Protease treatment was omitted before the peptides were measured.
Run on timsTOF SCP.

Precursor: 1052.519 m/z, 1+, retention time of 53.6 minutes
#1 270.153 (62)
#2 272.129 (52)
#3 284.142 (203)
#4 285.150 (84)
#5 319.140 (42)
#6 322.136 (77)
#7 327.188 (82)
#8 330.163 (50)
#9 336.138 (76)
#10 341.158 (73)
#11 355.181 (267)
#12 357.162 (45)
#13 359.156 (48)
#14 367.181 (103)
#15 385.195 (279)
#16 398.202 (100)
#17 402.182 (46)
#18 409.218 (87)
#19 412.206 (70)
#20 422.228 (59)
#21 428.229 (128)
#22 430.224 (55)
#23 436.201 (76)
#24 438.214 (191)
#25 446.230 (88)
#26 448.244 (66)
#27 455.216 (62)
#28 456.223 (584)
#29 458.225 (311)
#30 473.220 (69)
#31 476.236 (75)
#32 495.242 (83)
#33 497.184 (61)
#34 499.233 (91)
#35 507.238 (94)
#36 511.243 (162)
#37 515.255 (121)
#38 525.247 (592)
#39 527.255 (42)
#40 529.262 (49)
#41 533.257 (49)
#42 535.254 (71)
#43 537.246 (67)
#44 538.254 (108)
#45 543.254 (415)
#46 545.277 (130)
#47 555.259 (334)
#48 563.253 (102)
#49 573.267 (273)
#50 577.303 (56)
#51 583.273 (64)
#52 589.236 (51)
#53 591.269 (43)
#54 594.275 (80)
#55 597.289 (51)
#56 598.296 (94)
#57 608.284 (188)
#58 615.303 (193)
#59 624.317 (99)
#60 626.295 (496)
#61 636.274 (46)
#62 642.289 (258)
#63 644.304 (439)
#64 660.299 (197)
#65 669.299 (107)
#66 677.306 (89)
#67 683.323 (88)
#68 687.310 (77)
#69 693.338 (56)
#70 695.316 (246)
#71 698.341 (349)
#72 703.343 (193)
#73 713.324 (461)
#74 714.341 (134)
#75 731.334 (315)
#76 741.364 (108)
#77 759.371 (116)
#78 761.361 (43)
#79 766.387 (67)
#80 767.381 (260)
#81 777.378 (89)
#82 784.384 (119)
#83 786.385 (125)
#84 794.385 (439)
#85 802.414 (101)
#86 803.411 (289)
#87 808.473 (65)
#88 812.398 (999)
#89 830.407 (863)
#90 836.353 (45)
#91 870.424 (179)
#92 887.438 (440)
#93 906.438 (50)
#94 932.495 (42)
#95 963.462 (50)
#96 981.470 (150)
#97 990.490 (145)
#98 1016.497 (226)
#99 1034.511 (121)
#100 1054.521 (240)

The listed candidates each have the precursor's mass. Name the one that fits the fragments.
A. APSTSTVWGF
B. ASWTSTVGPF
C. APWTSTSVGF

Answer: C

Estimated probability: 99%
Explained peaks:
m/z 409.218: y4
m/z 597.289: y6
m/z 698.341: y7
m/z 981.470: y9
m/z 355.181: b3
m/z 456.223: b4
m/z 543.254: b5
m/z 644.304: b6
m/z 731.334: b7
m/z 830.407: b8
m/z 887.438: b9
m/z 963.462: y9-H2O
m/z 525.247: b5-H2O
m/z 626.295: b6-H2O
m/z 713.324: b7-H2O
m/z 812.398: b8-H2O
m/z 327.188: a3
m/z 428.229: a4
m/z 515.255: a5
m/z 703.343: a7
m/z 802.414: a8
m/z 1034.511: precursor-H2O
m/z 284.142: internal-PW
m/z 573.267: internal-PWTST
m/z 660.299: internal-PWTSTS
m/z 285.150: internal-PW+i